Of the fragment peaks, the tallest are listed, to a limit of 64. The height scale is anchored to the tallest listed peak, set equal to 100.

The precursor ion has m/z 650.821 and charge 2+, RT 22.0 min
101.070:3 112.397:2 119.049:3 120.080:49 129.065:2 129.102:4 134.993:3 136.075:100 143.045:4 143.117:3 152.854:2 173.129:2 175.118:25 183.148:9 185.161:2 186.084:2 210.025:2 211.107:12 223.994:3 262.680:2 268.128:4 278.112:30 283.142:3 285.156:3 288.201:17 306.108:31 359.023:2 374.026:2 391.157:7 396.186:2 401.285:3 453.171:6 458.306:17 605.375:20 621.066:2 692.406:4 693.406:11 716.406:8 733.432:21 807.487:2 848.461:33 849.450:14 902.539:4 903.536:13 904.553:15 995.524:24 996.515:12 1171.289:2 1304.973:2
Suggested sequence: [+27.9949]-GGYFDQFGIIR
Reliability: strong, 85%
Could also be: n/a
Modifications: formylation on the N-terminus | Chemical formula: C61H85N15O17 | Monoisotopic mass: 1299.6248 Da | Precursor neutral mass: 1299.627 Da
Fragment ions: 175.118 y1 +R, 288.201 y2 +I, 401.285 y3 +I, 458.306 y4 +G, 605.375 y5 +F, 733.432 y6 +Q, 848.461 y7 +D, 995.524 y8 +F, 143.045 b2 +[+27.9949]-GG, 306.108 b3 +Y, 453.171 b4 +F, 716.406 y6-NH3, 278.112 a3, 391.157 internal FDQ, 101.070 Q immonium, 120.080 F immonium, 136.075 Y immonium

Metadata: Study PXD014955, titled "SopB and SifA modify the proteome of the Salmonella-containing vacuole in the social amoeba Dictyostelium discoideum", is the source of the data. The study's record names Dictyostelium discoideum and Salmonella enterica subsp. enterica serovar Typhimurium str. 14028S. Sample details: fraction: gel slice 5. The proteins underwent trypsin digestion. Precursors were fragmented using HCD; instrument: Q Exactive.